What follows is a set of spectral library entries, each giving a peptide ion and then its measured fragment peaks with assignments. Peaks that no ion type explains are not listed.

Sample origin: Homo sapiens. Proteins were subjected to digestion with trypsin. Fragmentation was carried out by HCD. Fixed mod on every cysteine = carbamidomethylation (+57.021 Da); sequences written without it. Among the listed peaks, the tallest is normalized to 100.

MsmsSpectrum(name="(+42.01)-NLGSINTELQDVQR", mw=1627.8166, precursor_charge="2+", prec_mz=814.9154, mz_array=np.array([101.071, 102.055, 143.117, 171.113, 175.118, 201.122, 240.134, 242.149, 258.143, 270.144, 303.177, 327.166, 396.187, 402.246, 414.197, 517.269, 645.327, 758.410, 887.445, 988.505, 1085.512, 1102.542, 1215.614]), intensity_array=np.array([21, 47, 100, 23, 100, 41, 59, 34, 38, 77, 25, 50, 80, 35, 27, 29, 27, 49, 31, 43, 30, 99, 22]), ion=["imm. Q", "imm. E", "int. LG-CO", "int. LG", "y1", "int. SI", "int. LGS-H2O", "a2", "int. LGS", "b2", "y2", "b3", "b4-H2O", "y3", "b4", "y4", "y5", "y6", "y7", "y8", "y9-NH3", "y9", "y10"])
Est. probability: 99%

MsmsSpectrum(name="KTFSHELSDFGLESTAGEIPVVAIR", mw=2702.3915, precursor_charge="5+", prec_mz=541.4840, mz_array=np.array([187.072, 197.129, 211.145, 243.134, 258.109, 296.198, 327.720, 342.217, 359.241, 367.236, 458.311, 523.253, 557.376, 625.304, 625.802, 654.433, 681.839, 730.353, 767.517, 843.436, 953.578, 1045.506, 1192.555, 1249.583]), intensity_array=np.array([9, 13, 9, 9, 11, 7, 20, 7, 20, 4, 62, 14, 23, 23, 24, 100, 15, 4, 9, 8, 10, 8, 7, 14]), ion=["int. GE", "int. PV", "int. IP", "int. EL", "int. AGE", "int. PVV", "y6 2+", "y3-NH3", "y3", "int. PVVA", "y4", "b9 2+", "y5", "b11 2+", "b11 2+ M+1", "y6", "b12 2+", "b6", "y7", "b7", "y9", "b9", "b10", "b11"])
Est. probability: 90%